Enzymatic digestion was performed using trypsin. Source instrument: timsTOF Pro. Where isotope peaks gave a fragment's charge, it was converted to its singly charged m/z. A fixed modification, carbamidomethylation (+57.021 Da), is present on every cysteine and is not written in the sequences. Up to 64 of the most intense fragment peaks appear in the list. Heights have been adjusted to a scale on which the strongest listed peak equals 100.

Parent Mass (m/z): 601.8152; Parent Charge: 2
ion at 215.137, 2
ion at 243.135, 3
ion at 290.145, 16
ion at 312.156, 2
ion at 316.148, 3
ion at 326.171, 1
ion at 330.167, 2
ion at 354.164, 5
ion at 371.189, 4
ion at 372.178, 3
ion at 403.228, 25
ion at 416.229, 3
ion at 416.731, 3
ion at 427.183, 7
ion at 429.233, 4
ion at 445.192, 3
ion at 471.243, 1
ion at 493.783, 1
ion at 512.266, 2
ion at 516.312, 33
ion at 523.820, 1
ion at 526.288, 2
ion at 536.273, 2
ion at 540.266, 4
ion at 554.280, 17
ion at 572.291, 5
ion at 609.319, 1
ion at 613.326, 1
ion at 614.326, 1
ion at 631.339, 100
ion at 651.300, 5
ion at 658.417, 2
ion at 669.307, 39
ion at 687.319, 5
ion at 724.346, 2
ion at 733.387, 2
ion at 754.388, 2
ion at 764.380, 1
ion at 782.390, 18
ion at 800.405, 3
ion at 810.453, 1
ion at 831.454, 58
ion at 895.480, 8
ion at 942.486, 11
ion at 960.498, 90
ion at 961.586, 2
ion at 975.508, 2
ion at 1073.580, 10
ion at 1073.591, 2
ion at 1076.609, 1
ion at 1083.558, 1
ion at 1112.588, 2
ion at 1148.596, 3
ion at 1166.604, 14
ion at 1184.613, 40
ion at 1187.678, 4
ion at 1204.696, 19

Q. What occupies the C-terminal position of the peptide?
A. Arginine, written R.

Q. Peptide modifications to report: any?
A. Yes. Modification list: lactylation on K4.

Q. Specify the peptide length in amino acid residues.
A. 9 residues.

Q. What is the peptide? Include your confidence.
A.
#1 ELEK(+72.02)DLIDR - highly likely, 90%

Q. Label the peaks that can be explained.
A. 631.339 -> y5+, 960.498 -> y7+, 831.454 -> y6+, 669.307 -> b5-H2O+, 516.312 -> y4+, 403.228 -> y3+, 782.390 -> b6-H2O+, 554.280 -> b4-H2O+, 290.145 -> y2+, 942.486 -> y7-H2O+, 1073.580 -> y8+, 895.480 -> b7-H2O+, 427.183 -> int EK(+72.02)D-H2O, 572.291 -> b4+, 354.164 -> b3-H2O+, 687.319 -> b5+, 429.233 -> int K(+72.02)DL, 372.178 -> b3+, 445.192 -> int EK(+72.02)D, 316.148 -> int K(+72.02)D, 243.135 -> b2+, 416.229 -> y6++, 800.405 -> b6+, 330.167 -> int EK(+72.02), 312.156 -> int EK(+72.02)-H2O, 215.137 -> a2+, 613.326 -> y5-H2O+